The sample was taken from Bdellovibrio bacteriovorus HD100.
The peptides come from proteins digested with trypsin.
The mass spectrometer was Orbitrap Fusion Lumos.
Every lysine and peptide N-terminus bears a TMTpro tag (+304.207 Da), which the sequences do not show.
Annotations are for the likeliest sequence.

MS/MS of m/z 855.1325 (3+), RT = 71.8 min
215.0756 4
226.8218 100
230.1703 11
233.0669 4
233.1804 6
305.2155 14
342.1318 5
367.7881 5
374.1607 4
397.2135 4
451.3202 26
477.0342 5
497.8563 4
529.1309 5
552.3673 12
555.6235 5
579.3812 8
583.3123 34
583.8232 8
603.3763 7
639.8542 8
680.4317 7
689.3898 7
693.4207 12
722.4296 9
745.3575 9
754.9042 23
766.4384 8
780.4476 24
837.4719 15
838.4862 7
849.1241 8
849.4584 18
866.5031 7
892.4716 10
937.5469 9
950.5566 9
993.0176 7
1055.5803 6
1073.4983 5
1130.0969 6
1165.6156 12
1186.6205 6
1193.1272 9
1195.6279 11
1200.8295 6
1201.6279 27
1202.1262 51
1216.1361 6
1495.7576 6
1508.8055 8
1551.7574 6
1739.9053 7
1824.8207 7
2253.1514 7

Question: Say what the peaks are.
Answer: 305.22 -> intact tag | 342.13 -> PED internal | 451.32 -> y1 | 579.38 -> y2 | 583.31 -> b7++ | 639.85 -> b8++ | 689.39 -> b9++ | 693.42 -> y3 | 754.90 -> b10++ | 780.45 -> y4 | 849.12 -> p-H2O+++ | 849.46 -> p-NH3+++ | 892.47 -> b12++ | 993.02 -> b14++ | 1055.58 -> y6 | 1165.62 -> b7 | 1186.62 -> y7 | 1508.81 -> b10 | 1739.91 -> y12

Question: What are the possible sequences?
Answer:
- YVTRPEDLVMFQSNQK (confidence 99%)
Apparently also in the isolation window: AQVYALNTSDGTVAWQTK/3 at m/z 854.47, with 552.37 -> y2 | 603.38 -> b3 | 766.44 -> b4 | 866.50 -> y4 | 937.55 -> y5 | 950.56 -> b6